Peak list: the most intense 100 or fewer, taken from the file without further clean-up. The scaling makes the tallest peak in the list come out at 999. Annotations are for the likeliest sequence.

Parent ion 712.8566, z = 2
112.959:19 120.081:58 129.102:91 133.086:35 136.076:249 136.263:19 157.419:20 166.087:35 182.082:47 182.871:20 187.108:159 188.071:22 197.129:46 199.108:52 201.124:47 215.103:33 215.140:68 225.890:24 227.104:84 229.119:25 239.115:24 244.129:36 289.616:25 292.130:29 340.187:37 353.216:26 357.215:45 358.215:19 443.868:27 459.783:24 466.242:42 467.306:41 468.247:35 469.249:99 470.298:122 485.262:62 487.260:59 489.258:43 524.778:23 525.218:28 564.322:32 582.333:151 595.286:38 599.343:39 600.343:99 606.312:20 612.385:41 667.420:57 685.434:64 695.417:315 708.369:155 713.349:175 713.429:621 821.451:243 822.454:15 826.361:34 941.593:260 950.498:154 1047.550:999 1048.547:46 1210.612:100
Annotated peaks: y1 = 182.082; y4 = 466.242; y5 = 595.286; y6 = 708.369; y7 = 821.451; y8 = 950.498; y9 = 1047.550; y10 = 1210.612; b2 = 215.103; y3-18 = 292.130; a2 = 187.108; int. PE-28 = 199.108; int. PE = 227.104; int. PEI = 340.187; int. EIIE = 485.262; imm(Y) = 136.076; y7 M+1 = 822.454; y9 M+1 = 1048.547
Possible sequences: {"DVYPEIIERAGY": 0.99}
Molecular formula: C65H97N15O21 | Calculated monoisotopic mass: 1423.6983 Da | Precursor error: +0.2 ppm | Intensity explained: 45% | Bond coverage: 8 of 11 | Protein match: Melanoma-associated antigen D2 (MAGED2, Q9UNF1) | Precursor neutral mass: 1423.699 Da | Residues the ladder does not order: D1-V2, R9-G11

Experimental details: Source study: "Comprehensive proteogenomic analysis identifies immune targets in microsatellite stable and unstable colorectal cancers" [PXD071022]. The analysed material came from Homo sapiens. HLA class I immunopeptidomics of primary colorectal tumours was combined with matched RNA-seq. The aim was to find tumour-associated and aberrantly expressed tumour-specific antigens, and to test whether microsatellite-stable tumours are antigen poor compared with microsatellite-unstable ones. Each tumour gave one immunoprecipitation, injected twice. The sample: material: primary tumor tissue (colon); clinical group: colorectal adenocarcinoma; extract: HLA class I peptides (W6/32 immunoprecipitation). Measurement was carried out with no protease digestion. These spectra were measured on Orbitrap Ascend.